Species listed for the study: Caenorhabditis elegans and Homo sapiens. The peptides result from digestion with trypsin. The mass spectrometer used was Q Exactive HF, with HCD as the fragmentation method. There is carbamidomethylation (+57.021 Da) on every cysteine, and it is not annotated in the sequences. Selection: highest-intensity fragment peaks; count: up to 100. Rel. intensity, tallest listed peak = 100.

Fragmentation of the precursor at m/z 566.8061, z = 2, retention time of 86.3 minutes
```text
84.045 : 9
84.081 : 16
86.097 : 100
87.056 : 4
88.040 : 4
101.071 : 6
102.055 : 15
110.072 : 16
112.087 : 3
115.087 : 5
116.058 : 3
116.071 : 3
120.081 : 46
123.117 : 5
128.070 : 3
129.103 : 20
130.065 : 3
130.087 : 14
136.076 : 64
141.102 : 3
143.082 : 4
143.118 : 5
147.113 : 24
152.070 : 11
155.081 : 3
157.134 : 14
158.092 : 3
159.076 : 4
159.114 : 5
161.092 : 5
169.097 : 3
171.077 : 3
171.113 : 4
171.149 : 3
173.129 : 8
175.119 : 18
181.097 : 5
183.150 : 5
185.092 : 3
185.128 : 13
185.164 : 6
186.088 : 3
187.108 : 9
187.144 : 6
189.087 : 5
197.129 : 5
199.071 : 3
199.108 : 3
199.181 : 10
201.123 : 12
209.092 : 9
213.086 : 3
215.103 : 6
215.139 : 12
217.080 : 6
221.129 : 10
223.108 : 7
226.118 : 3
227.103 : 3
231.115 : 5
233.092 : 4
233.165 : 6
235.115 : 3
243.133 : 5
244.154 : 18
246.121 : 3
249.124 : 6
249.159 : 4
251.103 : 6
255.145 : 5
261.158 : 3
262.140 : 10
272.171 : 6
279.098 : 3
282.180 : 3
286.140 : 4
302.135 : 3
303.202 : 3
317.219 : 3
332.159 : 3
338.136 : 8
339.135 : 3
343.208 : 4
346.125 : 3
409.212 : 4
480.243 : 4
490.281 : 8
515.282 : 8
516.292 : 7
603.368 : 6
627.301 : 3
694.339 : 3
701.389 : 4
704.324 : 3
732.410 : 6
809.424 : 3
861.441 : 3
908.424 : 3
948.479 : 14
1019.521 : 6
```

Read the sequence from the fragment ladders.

The precursor m/z of 566.8061 at charge 2+ translates to a neutral mass of 1131.598 Da.

y series from the C-terminal end, starting value H2O + H+ (19.018):
y1 175.119: +156.101 = R
y2 272.171: +97.052 = P
y3 343.208: +71.037 = A
y4 490.281: +147.073 = F
y5 603.368: +113.087 = L/I
y6 732.410: +129.042 = E
y8 948.479: +216.069 = perhaps D + T, or E + S (order unknown)
y9 1019.521: +71.042 = A
Last y ion to MH+: 113.08 = L/I

We read the b series from the N-terminus, starting from a proton (1.007):
b2 185.128: +184.121 = perhaps A + L/I (order unknown)
b? 861.441: +676.313 = a gap of unknown composition
Remaining mass between the last b ion and MH+ - H2O: 253.15 = perhaps P + R (order unknown)

These steps get as far as LA<gap 216.069>ELFAPR, leaving the gaps open. Leu and Ile weigh the same, so both are written L.

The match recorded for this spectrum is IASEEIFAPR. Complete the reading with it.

216.069 = SE (calculated 216.075)
Calculated mass 1131.592 Da; observed 1131.598 Da.

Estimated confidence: 99%
Marked peaks:
  175.119 y1
  272.171 y2
  343.208 y3
  490.281 y4
  603.368 y5
  732.410 y6
  948.479 y8
  1019.521 y9
  185.128 b2
  861.441 b8
  158.092 y1-NH3
  255.145 y2-NH3
  157.134 a2
  346.125 int SEE
  84.045 immonium E-H2O
  86.097 immonium L/I
  102.055 immonium E
  112.087 immonium R-NH3
  120.081 immonium F